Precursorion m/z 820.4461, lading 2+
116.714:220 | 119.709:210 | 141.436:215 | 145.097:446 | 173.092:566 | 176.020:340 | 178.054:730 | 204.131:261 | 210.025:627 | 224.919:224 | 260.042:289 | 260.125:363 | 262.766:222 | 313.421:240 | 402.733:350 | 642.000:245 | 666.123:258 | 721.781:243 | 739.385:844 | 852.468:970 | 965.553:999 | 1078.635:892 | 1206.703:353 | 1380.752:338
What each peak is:
y6 739.385
y7 852.468
y8 965.553
y9 1078.635
y10 1206.703
y12 1380.752
b2 173.092
b3 260.125
a2 145.097
Possible sequences:
- TASSSQLLLNEHLAR (confidence 99%)
Formula: C69H118N22O24
Calculated monoisotopic mass: 1638.8689 Da
Share of listed intensity explained: 55%
Bonds covered: 7 of 14
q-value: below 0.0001
Protein: Uncharacterized protein (LtaPh_3215351, A0A640KQ23)
Residues: 114-128
Species: Leishmania tarentolae
Neutral mass: 1638.878 Da

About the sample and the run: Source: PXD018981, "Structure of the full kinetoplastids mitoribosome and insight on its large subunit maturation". The study covers Leishmania tarentolae and Trypanosoma cruzi cruzi. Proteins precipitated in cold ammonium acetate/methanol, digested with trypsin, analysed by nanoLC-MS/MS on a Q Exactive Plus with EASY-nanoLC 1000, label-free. Digestion enzyme: trypsin.